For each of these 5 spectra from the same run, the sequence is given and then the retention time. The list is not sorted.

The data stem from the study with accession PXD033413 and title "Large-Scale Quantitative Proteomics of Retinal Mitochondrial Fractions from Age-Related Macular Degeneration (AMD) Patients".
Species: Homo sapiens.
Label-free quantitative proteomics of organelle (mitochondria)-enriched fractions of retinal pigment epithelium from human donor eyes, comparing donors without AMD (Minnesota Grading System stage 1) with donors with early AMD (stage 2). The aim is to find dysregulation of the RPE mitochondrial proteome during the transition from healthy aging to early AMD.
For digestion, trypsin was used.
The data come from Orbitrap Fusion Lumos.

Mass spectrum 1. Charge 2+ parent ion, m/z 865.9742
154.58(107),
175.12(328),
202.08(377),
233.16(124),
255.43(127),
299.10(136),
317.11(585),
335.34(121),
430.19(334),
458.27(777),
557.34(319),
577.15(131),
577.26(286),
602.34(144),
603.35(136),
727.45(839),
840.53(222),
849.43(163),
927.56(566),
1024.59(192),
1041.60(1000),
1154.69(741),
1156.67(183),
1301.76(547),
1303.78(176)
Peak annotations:
175.12	y1
202.08	b2
299.10	b3-H2O
317.11	b3
430.19	b4
458.27	y4
557.34	y5
577.26	b5
727.45	y7
840.53	y8
927.56	y9
1041.60	y10
1154.69	y11
1301.76	y12
Proposed peptide: NSDLFINSIGIVPSVR
Match confidence: high
Eluted at 129.1 min

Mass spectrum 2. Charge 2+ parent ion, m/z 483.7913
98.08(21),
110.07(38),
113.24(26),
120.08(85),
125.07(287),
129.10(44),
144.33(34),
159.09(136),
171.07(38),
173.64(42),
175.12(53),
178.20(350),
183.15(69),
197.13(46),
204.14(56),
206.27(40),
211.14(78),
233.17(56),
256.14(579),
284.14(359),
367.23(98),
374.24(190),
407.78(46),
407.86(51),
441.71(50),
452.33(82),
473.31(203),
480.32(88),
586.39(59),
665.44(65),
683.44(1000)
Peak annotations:
129.10	y1-H2O
159.09	imm W
183.15	PI-CO internal
204.14	y2
211.14	PI internal
256.14	a2
284.14	b2
367.23	PIVG internal
374.24	y4
473.31	y5
480.32	PIVGL internal
586.39	y6
683.44	y7
Proposed peptide: PWPIVGLGK
Match confidence: high
Eluted at 142.6 min

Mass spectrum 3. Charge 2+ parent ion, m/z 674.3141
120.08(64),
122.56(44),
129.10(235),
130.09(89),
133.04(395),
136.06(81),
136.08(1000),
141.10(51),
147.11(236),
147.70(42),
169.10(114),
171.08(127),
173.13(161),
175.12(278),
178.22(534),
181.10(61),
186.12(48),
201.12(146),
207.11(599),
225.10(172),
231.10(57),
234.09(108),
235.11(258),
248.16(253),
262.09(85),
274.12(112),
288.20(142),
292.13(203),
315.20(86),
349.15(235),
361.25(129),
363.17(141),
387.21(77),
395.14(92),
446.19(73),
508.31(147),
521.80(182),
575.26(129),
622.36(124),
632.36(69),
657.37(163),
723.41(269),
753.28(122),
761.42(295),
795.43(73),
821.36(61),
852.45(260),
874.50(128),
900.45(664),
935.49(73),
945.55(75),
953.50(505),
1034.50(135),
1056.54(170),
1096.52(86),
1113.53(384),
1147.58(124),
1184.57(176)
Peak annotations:
120.08	imm F
129.10	y1-H2O
130.09	y1-NH3
133.04	imm C(cam)
136.08	imm Y
147.11	y1
207.11	a2
231.10	TE internal
234.09	C[Carbamidomethyl]T-CO internal
235.11	b2
248.16	y2
262.09	C[Carbamidomethyl]T internal
361.25	y3
363.17	TNF internal
395.14	b3
446.19	TETN internal
508.31	y4
622.36	y5
723.41	y6
852.45	y7
935.49	y8-H2O
953.50	y8
1096.52	y9-NH3
1113.53	y9
1184.57	y10
Proposed peptide: YAC[Carbamidomethyl]TETNFITK
Match confidence: high
Eluted at 44.1 min

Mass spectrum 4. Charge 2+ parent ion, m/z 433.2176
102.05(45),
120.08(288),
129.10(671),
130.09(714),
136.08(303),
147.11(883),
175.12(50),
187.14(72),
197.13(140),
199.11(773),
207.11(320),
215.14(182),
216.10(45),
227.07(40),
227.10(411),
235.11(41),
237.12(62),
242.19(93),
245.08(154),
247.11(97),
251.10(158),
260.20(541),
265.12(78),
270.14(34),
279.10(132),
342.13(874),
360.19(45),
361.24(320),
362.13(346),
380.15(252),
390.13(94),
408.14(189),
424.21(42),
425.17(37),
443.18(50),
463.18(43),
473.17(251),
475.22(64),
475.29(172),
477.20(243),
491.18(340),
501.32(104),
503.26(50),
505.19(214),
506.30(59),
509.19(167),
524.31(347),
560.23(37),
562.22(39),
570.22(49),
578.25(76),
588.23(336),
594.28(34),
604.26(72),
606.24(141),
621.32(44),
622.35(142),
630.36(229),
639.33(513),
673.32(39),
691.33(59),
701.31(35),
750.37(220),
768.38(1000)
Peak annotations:
102.05	imm E
129.10	y1-H2O
130.09	y1-NH3
136.08	imm Y
147.11	y1
187.14	TL-CO internal
197.13	TL-H2O internal
199.11	a2
215.14	TL internal
227.07	ED-H2O internal
227.10	b2
237.12	YT-CO internal
242.19	y2-H2O
245.08	ED internal
247.11	YT-H2O internal
251.10	DY-CO internal
260.20	y2
265.12	YT internal
279.10	DY internal
342.13	b3
361.24	y3
362.13	DYT-H2O internal
380.15	DYT internal
390.13	EDY-H2O internal
408.14	EDY internal
424.21	prec-H2O++
477.20	a4
505.19	b4
506.30	y4-H2O
509.19	EDYT internal
524.31	y4
578.25	a5
588.23	b5-H2O
606.24	b5
621.32	y5-H2O
639.33	y5
701.31	b6-H2O
750.37	y6-H2O
768.38	y6
Proposed peptide: PEDYTLK
Match confidence: high
Eluted at 51.4 min

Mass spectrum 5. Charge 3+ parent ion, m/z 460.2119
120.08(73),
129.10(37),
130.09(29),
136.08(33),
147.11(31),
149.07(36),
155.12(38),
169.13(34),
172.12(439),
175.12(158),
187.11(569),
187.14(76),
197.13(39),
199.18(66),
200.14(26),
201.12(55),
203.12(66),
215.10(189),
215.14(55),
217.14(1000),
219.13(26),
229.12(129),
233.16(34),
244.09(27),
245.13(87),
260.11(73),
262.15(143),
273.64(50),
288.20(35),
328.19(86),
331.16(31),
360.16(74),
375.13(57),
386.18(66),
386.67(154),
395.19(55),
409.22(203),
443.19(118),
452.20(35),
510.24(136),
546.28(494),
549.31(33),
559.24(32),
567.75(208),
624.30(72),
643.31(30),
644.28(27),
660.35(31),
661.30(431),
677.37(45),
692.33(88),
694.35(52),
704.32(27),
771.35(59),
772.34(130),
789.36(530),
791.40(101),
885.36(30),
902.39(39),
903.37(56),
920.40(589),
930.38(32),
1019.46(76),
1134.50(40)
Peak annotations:
120.08	imm F
175.12	y1
187.11	DV-CO internal
201.12	LD-CO internal
215.10	DV internal
217.14	a2
229.12	LD internal
244.09	QD internal
245.13	b2
260.11	MQ internal
262.15	y2
273.64	y4++
328.19	LDV internal
331.16	y5++
360.16	b3
375.13	MQD internal
386.18	y6-H2O++
386.67	y6-NH3++
395.19	y6++
409.22	y3
452.20	y7-NH3++
510.24	y8++
546.28	y4
559.24	b9++
567.75	y9++
624.30	y10++
644.28	y5-NH3
661.30	y5
771.35	y6-H2O
772.34	y6-NH3
789.36	y6
902.39	y7-H2O
903.37	y7-NH3
920.40	y7
1019.46	y8
1134.50	y9
Proposed peptide: MLDVMQDHFSR
Match confidence: high
Eluted at 57.9 min